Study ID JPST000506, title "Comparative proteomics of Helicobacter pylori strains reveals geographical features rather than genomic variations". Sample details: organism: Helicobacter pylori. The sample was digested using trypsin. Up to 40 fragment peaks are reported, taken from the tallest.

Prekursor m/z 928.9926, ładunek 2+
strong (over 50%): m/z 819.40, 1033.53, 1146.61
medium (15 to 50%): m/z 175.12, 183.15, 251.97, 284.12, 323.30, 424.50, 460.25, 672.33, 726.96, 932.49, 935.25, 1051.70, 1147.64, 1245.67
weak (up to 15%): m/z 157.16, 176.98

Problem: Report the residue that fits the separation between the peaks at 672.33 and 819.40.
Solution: Observed 147.07, residue mass 147.07, matched to phenylalanine (F).

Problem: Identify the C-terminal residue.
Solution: It is arginine (R).

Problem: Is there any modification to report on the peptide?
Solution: No modifications to list.

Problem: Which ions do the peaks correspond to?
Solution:
175.12 y1
460.25 y4
672.33 y6
819.40 y7
932.49 y8
1033.53 y9
1146.61 y10
1245.67 y11
183.15 a2
284.12 PEG internal

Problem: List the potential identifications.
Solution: LPEGSQVLTIFPDVADR, 99%

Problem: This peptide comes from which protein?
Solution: Cysteine synthase (cysM, P56067, Helicobacter pylori), residues 282 to 298.

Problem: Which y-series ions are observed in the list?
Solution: y1, y4, y6, y7, y8, y9, y10 and y11.